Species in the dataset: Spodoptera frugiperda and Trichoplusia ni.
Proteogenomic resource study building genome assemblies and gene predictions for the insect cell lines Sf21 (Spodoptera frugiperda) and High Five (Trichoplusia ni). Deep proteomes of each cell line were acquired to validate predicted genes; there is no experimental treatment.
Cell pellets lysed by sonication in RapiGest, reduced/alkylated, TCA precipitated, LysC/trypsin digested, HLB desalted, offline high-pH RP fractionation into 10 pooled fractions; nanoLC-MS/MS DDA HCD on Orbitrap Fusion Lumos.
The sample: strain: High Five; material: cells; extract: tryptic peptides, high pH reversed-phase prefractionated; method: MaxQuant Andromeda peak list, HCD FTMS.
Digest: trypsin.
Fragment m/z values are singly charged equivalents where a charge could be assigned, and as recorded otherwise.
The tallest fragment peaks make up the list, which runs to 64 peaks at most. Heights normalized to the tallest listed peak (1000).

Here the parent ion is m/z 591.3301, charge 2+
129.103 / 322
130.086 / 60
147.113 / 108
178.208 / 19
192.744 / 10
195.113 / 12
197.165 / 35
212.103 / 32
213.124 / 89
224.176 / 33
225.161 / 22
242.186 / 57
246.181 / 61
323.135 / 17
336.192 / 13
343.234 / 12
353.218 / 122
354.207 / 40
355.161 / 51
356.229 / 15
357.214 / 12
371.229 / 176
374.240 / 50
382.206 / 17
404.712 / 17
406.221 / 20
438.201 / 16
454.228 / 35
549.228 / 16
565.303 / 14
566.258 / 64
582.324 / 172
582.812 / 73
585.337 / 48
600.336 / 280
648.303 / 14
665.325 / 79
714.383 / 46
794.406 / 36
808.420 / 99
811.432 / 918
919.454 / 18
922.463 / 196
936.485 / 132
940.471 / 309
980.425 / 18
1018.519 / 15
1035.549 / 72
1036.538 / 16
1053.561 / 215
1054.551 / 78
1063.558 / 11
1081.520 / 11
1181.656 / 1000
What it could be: {"KLEPNPEQVK": "99%"}
Modified residues: none; Molecular formula: C52H88N14O17; Calculated mass: 1180.6452 Da; Error: +0.4 ppm; Bonds covered: 8 of 9; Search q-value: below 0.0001; Species: Trichoplusia ni; Residues whose order the peaks leave open: P6-E7
Ion assignments: 129.103 y1-18, 130.086 y1-17, 147.113 y1, 212.103 int. PN, 224.176 b2-18, 225.161 b2-17, 242.186 b2, 246.181 y2, 343.234 a3, 353.218 b3-18, 354.207 b3-17, 355.161 int. PEQ, 356.229 y3-18, 357.214 y3-17, 371.229 b3, 374.240 y3, 404.712 b7^2+, 406.221 y7^2+, 438.201 int. EPNP, 454.228 int. LEPN, 565.303 b5-17, 566.258 int. PNPEQ, 582.324 b5, 582.812 p-17^2+, 600.336 y5, 665.325 int. PNPEQV, 714.383 y6, 794.406 y7-17, 808.420 b7, 811.432 y7, 919.454 b8-17, 922.463 y8-18, 936.485 b8, 940.471 y8, 1018.519 b9-17, 1035.549 b9, 1036.538 y9-17, 1053.561 y9, 1181.656 p